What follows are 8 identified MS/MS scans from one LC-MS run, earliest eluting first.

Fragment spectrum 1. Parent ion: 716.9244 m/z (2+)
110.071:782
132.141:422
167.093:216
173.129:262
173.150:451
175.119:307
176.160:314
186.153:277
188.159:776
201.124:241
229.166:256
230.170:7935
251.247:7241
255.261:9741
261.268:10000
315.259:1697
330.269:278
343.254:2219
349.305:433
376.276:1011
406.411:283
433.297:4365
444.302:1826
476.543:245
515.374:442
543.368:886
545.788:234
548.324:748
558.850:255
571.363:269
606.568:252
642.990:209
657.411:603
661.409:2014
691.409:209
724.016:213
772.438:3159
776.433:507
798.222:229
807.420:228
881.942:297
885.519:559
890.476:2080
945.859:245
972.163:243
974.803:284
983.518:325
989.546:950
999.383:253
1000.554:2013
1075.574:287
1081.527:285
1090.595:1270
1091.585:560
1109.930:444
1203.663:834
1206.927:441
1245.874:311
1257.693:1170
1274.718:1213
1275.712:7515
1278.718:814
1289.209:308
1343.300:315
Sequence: [+229.1629]-LTVNDLDGK[+229.1629]
Confidence in the match: 99%
Also possible: none close
Mods: a TMT 6/10/11-plex tag on the N-terminus and a TMT 6/10/11-plex tag on K9; Theoretical neutral mass: 1431.8339 Da; Mass error: +0.2 ppm; Explained intensity: 41%; Order taken from the database: none
What each peak is:
110.071:782 "n/a"
132.141:422 "n/a"
167.093:216 "n/a"
173.129:262 "n/a"
173.150:451 "n/a"
175.119:307 "n/a"
176.160:314 "n/a"
186.153:277 "n/a"
188.159:776 "n/a"
201.124:241 "n/a"
229.166:256 "n/a"
230.170:7935 "intact tag"
251.247:7241 "n/a"
255.261:9741 "n/a"
261.268:10000 "n/a"
315.259:1697 "a_1"
330.269:278 "n/a"
343.254:2219 "b_1"
349.305:433 "n/a"
376.276:1011 "y_1"
406.411:283 "n/a"
433.297:4365 "y_2"
444.302:1826 "b_2"
476.543:245 "n/a"
515.374:442 "a_3"
543.368:886 "b_3"
545.788:234 "n/a"
548.324:748 "y_3"
558.850:255 "n/a"
571.363:269 "n/a"
606.568:252 "n/a"
642.990:209 "n/a"
657.411:603 "b_4"
661.409:2014 "y_4"
691.409:209 "n/a"
724.016:213 "n/a"
772.438:3159 "b_5"
776.433:507 "y_5"
798.222:229 "n/a"
807.420:228 "n/a"
881.942:297 "n/a"
885.519:559 "b_6"
890.476:2080 "y_6"
945.859:245 "n/a"
972.163:243 "n/a"
974.803:284 "n/a"
983.518:325 "b_7-NH3"
989.546:950 "y_7"
999.383:253 "n/a"
1000.554:2013 "b_7"
1075.574:287 "n/a"
1081.527:285 "n/a"
1090.595:1270 "y_8"
1091.585:560 "n/a"
1109.930:444 "n/a"
1203.663:834 "n/a"
1206.927:441 "n/a"
1245.874:311 "n/a"
1257.693:1170 "n/a"
1274.718:1213 "n/a"
1275.712:7515 "n/a"
1278.718:814 "n/a"
1289.209:308 "n/a"
1343.300:315 "n/a"

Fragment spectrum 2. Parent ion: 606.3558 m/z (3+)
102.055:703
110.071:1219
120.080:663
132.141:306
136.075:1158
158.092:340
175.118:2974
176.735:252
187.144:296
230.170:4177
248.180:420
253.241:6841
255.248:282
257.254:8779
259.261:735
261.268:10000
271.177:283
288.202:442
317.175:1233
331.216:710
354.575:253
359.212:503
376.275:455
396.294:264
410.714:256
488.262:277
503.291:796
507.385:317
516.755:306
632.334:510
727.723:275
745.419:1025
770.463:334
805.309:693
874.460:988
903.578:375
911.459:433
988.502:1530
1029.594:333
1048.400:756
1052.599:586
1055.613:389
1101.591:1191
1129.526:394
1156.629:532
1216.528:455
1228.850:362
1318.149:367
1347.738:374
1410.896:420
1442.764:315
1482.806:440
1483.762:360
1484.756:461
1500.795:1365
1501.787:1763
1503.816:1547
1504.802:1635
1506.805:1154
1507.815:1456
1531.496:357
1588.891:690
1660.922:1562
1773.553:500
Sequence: [+229.1629]-EK[+229.1629]LNELENTLR
Confidence in the match: 99%
Also possible: none close
Mods: a TMT 6/10/11-plex tag on the N-terminus and a TMT 6/10/11-plex tag on K2; Theoretical neutral mass: 1816.0460 Da; Mass error: -0.2 ppm; Explained intensity: 23%; From protein: Myosin heavy chain (MGAL_10B062845, A0A8B6EPW8); Organism: Mytilus galloprovincialis; Order taken from the database: N8-T9
What each peak is:
102.055:703 "imm. E"
110.071:1219 "n/a"
120.080:663 "n/a"
132.141:306 "n/a"
136.075:1158 "n/a"
158.092:340 "y_1-NH3"
175.118:2974 "y_1"
176.735:252 "n/a"
187.144:296 "n/a"
230.170:4177 "intact tag"
248.180:420 "n/a"
253.241:6841 "n/a"
255.248:282 "n/a"
257.254:8779 "n/a"
259.261:735 "n/a"
261.268:10000 "n/a"
271.177:283 "y_2-NH3"
288.202:442 "y_2"
317.175:1233 "n/a"
331.216:710 "a_1"
354.575:253 "n/a"
359.212:503 "b_1"
376.275:455 "n/a"
396.294:264 "n/a"
410.714:256 "n/a"
488.262:277 "n/a"
503.291:796 "y_4"
507.385:317 "n/a"
516.755:306 "n/a"
632.334:510 "y_5"
727.723:275 "n/a"
745.419:1025 "y_6"
770.463:334 "n/a"
805.309:693 "n/a"
874.460:988 "y_7"
903.578:375 "n/a"
911.459:433 "n/a"
988.502:1530 "y_8"
1029.594:333 "n/a"
1048.400:756 "n/a"
1052.599:586 "n/a"
1055.613:389 "b_5-NH3"
1101.591:1191 "y_9"
1129.526:394 "n/a"
1156.629:532 "n/a"
1216.528:455 "n/a"
1228.850:362 "n/a"
1318.149:367 "n/a"
1347.738:374 "n/a"
1410.896:420 "n/a"
1442.764:315 "n/a"
1482.806:440 "n/a"
1483.762:360 "n/a"
1484.756:461 "n/a"
1500.795:1365 "n/a"
1501.787:1763 "n/a"
1503.816:1547 "n/a"
1504.802:1635 "n/a"
1506.805:1154 "n/a"
1507.815:1456 "n/a"
1531.496:357 "n/a"
1588.891:690 "n/a"
1660.922:1562 "n/a"
1773.553:500 "n/a"

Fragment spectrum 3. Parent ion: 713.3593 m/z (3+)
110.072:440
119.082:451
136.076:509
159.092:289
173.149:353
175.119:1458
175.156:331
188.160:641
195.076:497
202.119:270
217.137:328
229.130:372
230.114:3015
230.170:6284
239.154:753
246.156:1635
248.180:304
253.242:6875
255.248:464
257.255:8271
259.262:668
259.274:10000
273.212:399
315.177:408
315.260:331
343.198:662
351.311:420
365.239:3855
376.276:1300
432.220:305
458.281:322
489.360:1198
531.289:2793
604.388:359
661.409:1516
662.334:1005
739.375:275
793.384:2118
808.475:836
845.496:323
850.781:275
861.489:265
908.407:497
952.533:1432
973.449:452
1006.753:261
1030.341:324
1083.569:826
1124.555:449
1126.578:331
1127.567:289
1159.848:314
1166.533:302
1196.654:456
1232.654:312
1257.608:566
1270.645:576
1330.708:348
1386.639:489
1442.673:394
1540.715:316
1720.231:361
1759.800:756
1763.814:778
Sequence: [+229.1629]-YM[+15.9949]ADK[+229.1629]FDFDVGEAR
Confidence in the match: 90%
Also possible: none close
Mods: a TMT 6/10/11-plex tag on the N-terminus, oxidation on M2 and a TMT 6/10/11-plex tag on K5; Theoretical neutral mass: 2137.0556 Da; Mass error: +0.2 ppm; Explained intensity: 28%; From protein: Elongation factor 2 (MGAL_10B026869, A0A8B6EYD8); Organism: Mytilus galloprovincialis; Order taken from the database: Y1-F6, F8-D9, G11-E12
What each peak is:
110.072:440 "n/a"
119.082:451 "n/a"
136.076:509 "imm. Y"
159.092:289 "n/a"
173.149:353 "n/a"
175.119:1458 "y_1"
175.156:331 "n/a"
188.160:641 "n/a"
195.076:497 "n/a"
202.119:270 "n/a"
217.137:328 "n/a"
229.130:372 "y_2-NH3"
230.114:3015 "n/a"
230.170:6284 "intact tag"
239.154:753 "n/a"
246.156:1635 "y_2"
248.180:304 "n/a"
253.242:6875 "n/a"
255.248:464 "n/a"
257.255:8271 "n/a"
259.262:668 "n/a"
259.274:10000 "n/a"
273.212:399 "n/a"
315.177:408 "n/a"
315.260:331 "n/a"
343.198:662 "n/a"
351.311:420 "n/a"
365.239:3855 "a_1"
376.276:1300 "n/a"
432.220:305 "y_4"
458.281:322 "n/a"
489.360:1198 "n/a"
531.289:2793 "y_5"
604.388:359 "n/a"
661.409:1516 "n/a"
662.334:1005 "b_4-CH4SO"
739.375:275 "n/a"
793.384:2118 "y_7"
808.475:836 "n/a"
845.496:323 "n/a"
850.781:275 "n/a"
861.489:265 "n/a"
908.407:497 "y_8"
952.533:1432 "n/a"
973.449:452 "n/a"
1006.753:261 "n/a"
1030.341:324 "n/a"
1083.569:826 "n/a"
1124.555:449 "n/a"
1126.578:331 "n/a"
1127.567:289 "n/a"
1159.848:314 "n/a"
1166.533:302 "n/a"
1196.654:456 "n/a"
1232.654:312 "n/a"
1257.608:566 "n/a"
1270.645:576 "n/a"
1330.708:348 "n/a"
1386.639:489 "n/a"
1442.673:394 "n/a"
1540.715:316 "n/a"
1720.231:361 "n/a"
1759.800:756 "n/a"
1763.814:778 "n/a"

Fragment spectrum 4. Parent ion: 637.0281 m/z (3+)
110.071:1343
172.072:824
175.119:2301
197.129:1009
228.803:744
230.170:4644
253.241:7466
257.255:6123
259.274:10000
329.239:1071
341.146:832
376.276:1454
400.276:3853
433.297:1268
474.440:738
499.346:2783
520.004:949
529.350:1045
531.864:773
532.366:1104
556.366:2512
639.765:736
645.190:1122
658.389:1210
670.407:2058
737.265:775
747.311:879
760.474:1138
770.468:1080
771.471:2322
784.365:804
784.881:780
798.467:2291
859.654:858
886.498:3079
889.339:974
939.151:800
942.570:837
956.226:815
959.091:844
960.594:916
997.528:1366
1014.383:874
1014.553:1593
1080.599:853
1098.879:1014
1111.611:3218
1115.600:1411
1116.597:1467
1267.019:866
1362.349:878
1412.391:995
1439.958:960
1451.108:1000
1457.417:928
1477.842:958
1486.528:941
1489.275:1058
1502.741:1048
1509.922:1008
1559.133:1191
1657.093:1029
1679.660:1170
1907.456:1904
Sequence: [+229.1629]-VAVGNQPQDIEIQIR
Confidence in the match: 99%
Also possible: none close
Mods: a TMT 6/10/11-plex tag on the N-terminus; Theoretical neutral mass: 1908.0632 Da; Mass error: -0.4 ppm; Explained intensity: 36%; From protein: dynamin GTPase (MGAL_10B034037, A0A8B6FL00); Organism: Mytilus galloprovincialis; Order taken from the database: I12-I14
What each peak is:
110.071:1343 "n/a"
172.072:824 "n/a"
175.119:2301 "y_1"
197.129:1009 "n/a"
228.803:744 "n/a"
230.170:4644 "intact tag"
253.241:7466 "n/a"
257.255:6123 "n/a"
259.274:10000 "n/a"
329.239:1071 "b_1"
341.146:832 "int(PQD)"
376.276:1454 "n/a"
400.276:3853 "b_2"
433.297:1268 "n/a"
474.440:738 "n/a"
499.346:2783 "b_3"
520.004:949 "n/a"
529.350:1045 "y_4"
531.864:773 "n/a"
532.366:1104 "n/a"
556.366:2512 "b_4"
639.765:736 "n/a"
645.190:1122 "n/a"
658.389:1210 "y_5"
670.407:2058 "b_5"
737.265:775 "n/a"
747.311:879 "n/a"
760.474:1138 "n/a"
770.468:1080 "a_6"
771.471:2322 "y_6"
784.365:804 "n/a"
784.881:780 "n/a"
798.467:2291 "b_6"
859.654:858 "n/a"
886.498:3079 "y_7"
889.339:974 "n/a"
939.151:800 "n/a"
942.570:837 "n/a"
956.226:815 "n/a"
959.091:844 "n/a"
960.594:916 "n/a"
997.528:1366 "y_8-NH3"
1014.383:874 "n/a"
1014.553:1593 "y_8"
1080.599:853 "n/a"
1098.879:1014 "n/a"
1111.611:3218 "y_9"
1115.600:1411 "n/a"
1116.597:1467 "n/a"
1267.019:866 "n/a"
1362.349:878 "n/a"
1412.391:995 "n/a"
1439.958:960 "n/a"
1451.108:1000 "n/a"
1457.417:928 "n/a"
1477.842:958 "n/a"
1486.528:941 "n/a"
1489.275:1058 "n/a"
1502.741:1048 "n/a"
1509.922:1008 "n/a"
1559.133:1191 "n/a"
1657.093:1029 "n/a"
1679.660:1170 "n/a"
1907.456:1904 "n/a"

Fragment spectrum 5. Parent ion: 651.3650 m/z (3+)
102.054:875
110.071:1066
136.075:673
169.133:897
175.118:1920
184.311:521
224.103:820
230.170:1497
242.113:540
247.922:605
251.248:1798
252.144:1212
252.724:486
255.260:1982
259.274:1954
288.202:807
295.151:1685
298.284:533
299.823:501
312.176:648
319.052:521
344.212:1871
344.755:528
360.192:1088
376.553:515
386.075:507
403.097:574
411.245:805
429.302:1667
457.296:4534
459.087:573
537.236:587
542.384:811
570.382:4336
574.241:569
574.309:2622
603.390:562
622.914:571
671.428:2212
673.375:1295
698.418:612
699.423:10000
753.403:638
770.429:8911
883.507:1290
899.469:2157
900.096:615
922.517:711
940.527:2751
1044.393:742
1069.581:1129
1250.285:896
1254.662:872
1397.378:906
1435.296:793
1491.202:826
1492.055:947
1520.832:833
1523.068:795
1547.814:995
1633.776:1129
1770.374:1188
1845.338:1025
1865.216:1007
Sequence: [+229.1629]-NLLEPSGLEPVYVHR
Confidence in the match: 99%
Also possible: none close
Mods: a TMT 6/10/11-plex tag on the N-terminus; Theoretical neutral mass: 1951.0730 Da; Mass error: +0.1 ppm; Explained intensity: 65%; From protein: Enkurin (Enkurin, N0E3X2); Organism: Mytilus galloprovincialis; Order taken from the database: P5-S6
What each peak is:
102.054:875 "imm. E"
110.071:1066 "imm. H"
136.075:673 "imm. Y"
169.133:897 "n/a"
175.118:1920 "y_1"
184.311:521 "n/a"
224.103:820 "int(PSG-H2O)"
230.170:1497 "intact tag"
242.113:540 "int(PSG)"
247.922:605 "n/a"
251.248:1798 "n/a"
252.144:1212 "n/a"
252.724:486 "n/a"
255.260:1982 "n/a"
259.274:1954 "n/a"
288.202:807 "n/a"
295.151:1685 "y_2-NH3"
298.284:533 "n/a"
299.823:501 "n/a"
312.176:648 "y_2"
319.052:521 "n/a"
344.212:1871 "b_1"
344.755:528 "n/a"
360.192:1088 "int(PVY)"
376.553:515 "n/a"
386.075:507 "n/a"
403.097:574 "n/a"
411.245:805 "y_3"
429.302:1667 "a_2"
457.296:4534 "b_2"
459.087:573 "n/a"
537.236:587 "n/a"
542.384:811 "a_3"
570.382:4336 "b_3"
574.241:569 "n/a"
574.309:2622 "y_4"
603.390:562 "n/a"
622.914:571 "n/a"
671.428:2212 "a_4"
673.375:1295 "y_5"
698.418:612 "n/a"
699.423:10000 "b_4"
753.403:638 "y_6-NH3"
770.429:8911 "y_6"
883.507:1290 "b_6"
899.469:2157 "y_7"
900.096:615 "n/a"
922.517:711 "b_7-H2O"
940.527:2751 "b_7"
1044.393:742 "n/a"
1069.581:1129 "y_9"
1250.285:896 "n/a"
1254.662:872 "n/a"
1397.378:906 "n/a"
1435.296:793 "n/a"
1491.202:826 "n/a"
1492.055:947 "n/a"
1520.832:833 "n/a"
1523.068:795 "n/a"
1547.814:995 "n/a"
1633.776:1129 "n/a"
1770.374:1188 "n/a"
1845.338:1025 "n/a"
1865.216:1007 "n/a"

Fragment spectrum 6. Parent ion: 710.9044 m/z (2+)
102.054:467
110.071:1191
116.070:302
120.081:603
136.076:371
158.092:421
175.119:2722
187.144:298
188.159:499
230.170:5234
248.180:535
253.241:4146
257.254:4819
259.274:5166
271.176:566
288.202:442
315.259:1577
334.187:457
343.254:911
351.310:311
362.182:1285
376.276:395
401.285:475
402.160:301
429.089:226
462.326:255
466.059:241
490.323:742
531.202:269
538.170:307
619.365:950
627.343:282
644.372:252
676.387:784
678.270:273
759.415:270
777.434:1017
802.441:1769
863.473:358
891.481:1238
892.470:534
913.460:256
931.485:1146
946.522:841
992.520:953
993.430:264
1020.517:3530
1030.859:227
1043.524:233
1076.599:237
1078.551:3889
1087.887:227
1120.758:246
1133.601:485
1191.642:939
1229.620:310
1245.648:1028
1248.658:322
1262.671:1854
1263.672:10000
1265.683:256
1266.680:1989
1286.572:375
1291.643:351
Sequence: [+229.1629]-IFEGTNEILR
Confidence in the match: 99%
Also possible: none close
Mods: a TMT 6/10/11-plex tag on the N-terminus; Theoretical neutral mass: 1419.7925 Da; Mass error: +1.3 ppm; Explained intensity: 42%; Order taken from the database: none
What each peak is:
102.054:467 "imm. E"
110.071:1191 "n/a"
116.070:302 "n/a"
120.081:603 "imm. F"
136.076:371 "n/a"
158.092:421 "y_1-NH3"
175.119:2722 "y_1"
187.144:298 "n/a"
188.159:499 "n/a"
230.170:5234 "intact tag"
248.180:535 "n/a"
253.241:4146 "n/a"
257.254:4819 "n/a"
259.274:5166 "n/a"
271.176:566 "y_2-NH3"
288.202:442 "y_2"
315.259:1577 "a_1"
334.187:457 "n/a"
343.254:911 "b_1"
351.310:311 "n/a"
362.182:1285 "n/a"
376.276:395 "n/a"
401.285:475 "y_3"
402.160:301 "int(EGTN)"
429.089:226 "n/a"
462.326:255 "a_2"
466.059:241 "n/a"
490.323:742 "b_2"
531.202:269 "n/a"
538.170:307 "n/a"
619.365:950 "b_3"
627.343:282 "y_5-NH3"
644.372:252 "y_5"
676.387:784 "b_4"
678.270:273 "n/a"
759.415:270 "n/a"
777.434:1017 "b_5"
802.441:1769 "y_7"
863.473:358 "n/a"
891.481:1238 "b_6"
892.470:534 "n/a"
913.460:256 "n/a"
931.485:1146 "y_8"
946.522:841 "n/a"
992.520:953 "a_7"
993.430:264 "n/a"
1020.517:3530 "b_7"
1030.859:227 "n/a"
1043.524:233 "n/a"
1076.599:237 "n/a"
1078.551:3889 "y_9"
1087.887:227 "n/a"
1120.758:246 "n/a"
1133.601:485 "b_8"
1191.642:939 "n/a"
1229.620:310 "n/a"
1245.648:1028 "n/a"
1248.658:322 "n/a"
1262.671:1854 "n/a"
1263.672:10000 "n/a"
1265.683:256 "n/a"
1266.680:1989 "n/a"
1286.572:375 "n/a"
1291.643:351 "n/a"

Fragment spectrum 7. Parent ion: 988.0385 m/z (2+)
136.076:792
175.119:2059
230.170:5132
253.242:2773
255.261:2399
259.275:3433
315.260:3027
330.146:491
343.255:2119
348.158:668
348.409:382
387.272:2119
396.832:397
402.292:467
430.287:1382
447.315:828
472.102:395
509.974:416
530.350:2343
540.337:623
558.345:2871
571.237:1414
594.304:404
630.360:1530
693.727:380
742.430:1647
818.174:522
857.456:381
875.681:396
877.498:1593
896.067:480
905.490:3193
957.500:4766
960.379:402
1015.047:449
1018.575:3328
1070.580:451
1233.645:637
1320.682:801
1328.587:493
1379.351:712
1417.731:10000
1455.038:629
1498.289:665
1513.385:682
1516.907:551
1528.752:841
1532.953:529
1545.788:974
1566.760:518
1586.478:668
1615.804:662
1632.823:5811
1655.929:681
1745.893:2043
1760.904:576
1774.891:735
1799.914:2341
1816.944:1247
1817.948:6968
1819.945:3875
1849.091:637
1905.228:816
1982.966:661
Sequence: [+229.1629]-ISQPSYIPTEQDVLR
Confidence in the match: 99%
Also possible: none close
Mods: a TMT 6/10/11-plex tag on the N-terminus; Theoretical neutral mass: 1974.0625 Da; Mass error: -0.0 ppm; Explained intensity: 60%; From protein: Guanine nucleotide-binding protein G(i) subunit alpha (MGAL_10B063956, A0A8B6F3L5); Organism: Mytilus galloprovincialis; Order taken from the database: P8-E10, Q11-D12, V13-L14
What each peak is:
136.076:792 "imm. Y"
175.119:2059 "y_1"
230.170:5132 "intact tag"
253.242:2773 "n/a"
255.261:2399 "n/a"
259.275:3433 "n/a"
315.260:3027 "a_1"
330.146:491 "int(PSY-H2O)"
343.255:2119 "b_1"
348.158:668 "int(PSY)"
348.409:382 "n/a"
387.272:2119 "y_3"
396.832:397 "n/a"
402.292:467 "a_2"
430.287:1382 "b_2"
447.315:828 "n/a"
472.102:395 "n/a"
509.974:416 "n/a"
530.350:2343 "a_3"
540.337:623 "b_3-H2O"
558.345:2871 "b_3"
571.237:1414 "int(PTEQD)"
594.304:404 "n/a"
630.360:1530 "y_5"
693.727:380 "n/a"
742.430:1647 "b_5"
818.174:522 "n/a"
857.456:381 "n/a"
875.681:396 "n/a"
877.498:1593 "a_6"
896.067:480 "n/a"
905.490:3193 "b_6"
957.500:4766 "y_8"
960.379:402 "n/a"
1015.047:449 "n/a"
1018.575:3328 "b_7"
1070.580:451 "y_9"
1233.645:637 "y_10"
1320.682:801 "y_11"
1328.587:493 "n/a"
1379.351:712 "n/a"
1417.731:10000 "y_12"
1455.038:629 "n/a"
1498.289:665 "n/a"
1513.385:682 "n/a"
1516.907:551 "n/a"
1528.752:841 "y_13-NH3"
1532.953:529 "n/a"
1545.788:974 "y_13"
1566.760:518 "n/a"
1586.478:668 "n/a"
1615.804:662 "y_14-NH3"
1632.823:5811 "y_14"
1655.929:681 "n/a"
1745.893:2043 "n/a"
1760.904:576 "n/a"
1774.891:735 "n/a"
1799.914:2341 "n/a"
1816.944:1247 "n/a"
1817.948:6968 "n/a"
1819.945:3875 "n/a"
1849.091:637 "n/a"
1905.228:816 "n/a"
1982.966:661 "n/a"

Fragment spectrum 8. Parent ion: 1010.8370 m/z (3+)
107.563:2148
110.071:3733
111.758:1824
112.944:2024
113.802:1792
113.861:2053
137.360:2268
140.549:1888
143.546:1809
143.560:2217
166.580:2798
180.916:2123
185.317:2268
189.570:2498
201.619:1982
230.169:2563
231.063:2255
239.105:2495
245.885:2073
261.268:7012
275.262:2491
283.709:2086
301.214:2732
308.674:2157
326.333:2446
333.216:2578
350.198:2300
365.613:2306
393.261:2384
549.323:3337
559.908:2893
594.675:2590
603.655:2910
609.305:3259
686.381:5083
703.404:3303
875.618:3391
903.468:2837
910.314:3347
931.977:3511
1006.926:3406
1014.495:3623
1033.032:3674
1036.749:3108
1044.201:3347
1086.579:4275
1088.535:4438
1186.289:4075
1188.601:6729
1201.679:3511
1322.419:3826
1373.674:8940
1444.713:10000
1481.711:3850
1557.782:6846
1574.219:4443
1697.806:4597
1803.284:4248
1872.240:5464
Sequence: [+229.1629]-YVGHC[+57.0215]LEAANELAGQGVEC[+57.0215]EVINLR
Confidence in the match: 90%
Also possible: none close
Mods: a TMT 6/10/11-plex tag on the N-terminus, carbamidomethylation on C5 and carbamidomethylation on C19; Theoretical neutral mass: 3029.4902 Da; Mass error: -0.3 ppm; Explained intensity: 31%; From protein: Pyruvate dehydrogenase E1 component subunit beta (MGAL_10B004524, A0A8B6FHZ6); Organism: Mytilus galloprovincialis; Order taken from the database: Y1-G3, C5-E7, A8-E11, G14-Q15, G16-E18, C19-R25
What each peak is:
107.563:2148 "n/a"
110.071:3733 "imm. H"
111.758:1824 "n/a"
112.944:2024 "n/a"
113.802:1792 "n/a"
113.861:2053 "n/a"
137.360:2268 "n/a"
140.549:1888 "n/a"
143.546:1809 "n/a"
143.560:2217 "n/a"
166.580:2798 "n/a"
180.916:2123 "n/a"
185.317:2268 "n/a"
189.570:2498 "n/a"
201.619:1982 "n/a"
230.169:2563 "intact tag"
231.063:2255 "n/a"
239.105:2495 "n/a"
245.885:2073 "n/a"
261.268:7012 "n/a"
275.262:2491 "n/a"
283.709:2086 "n/a"
301.214:2732 "n/a"
308.674:2157 "n/a"
326.333:2446 "n/a"
333.216:2578 "n/a"
350.198:2300 "n/a"
365.613:2306 "n/a"
393.261:2384 "n/a"
549.323:3337 "b_3"
559.908:2893 "n/a"
594.675:2590 "n/a"
603.655:2910 "n/a"
609.305:3259 "n/a"
686.381:5083 "b_4"
703.404:3303 "n/a"
875.618:3391 "n/a"
903.468:2837 "y_7"
910.314:3347 "n/a"
931.977:3511 "n/a"
1006.926:3406 "n/a"
1014.495:3623 "y_8-H2O"
1033.032:3674 "n/a"
1036.749:3108 "n/a"
1044.201:3347 "n/a"
1086.579:4275 "n/a"
1088.535:4438 "b_7"
1186.289:4075 "n/a"
1188.601:6729 "y_10"
1201.679:3511 "n/a"
1322.419:3826 "n/a"
1373.674:8940 "y_12"
1444.713:10000 "y_13"
1481.711:3850 "n/a"
1557.782:6846 "y_14"
1574.219:4443 "n/a"
1697.806:4597 "b_14-NH3"
1803.284:4248 "n/a"
1872.240:5464 "n/a"

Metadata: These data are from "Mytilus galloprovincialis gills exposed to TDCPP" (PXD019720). Material from Mytilus galloprovincialis was analysed. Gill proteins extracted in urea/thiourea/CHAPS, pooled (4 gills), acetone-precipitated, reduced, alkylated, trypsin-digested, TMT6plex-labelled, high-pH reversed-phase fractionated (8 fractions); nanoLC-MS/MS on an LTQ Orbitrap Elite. Digestion of the proteins employed trypsin. The mass spectrometer used for acquisition was LTQ Orbitrap Elite.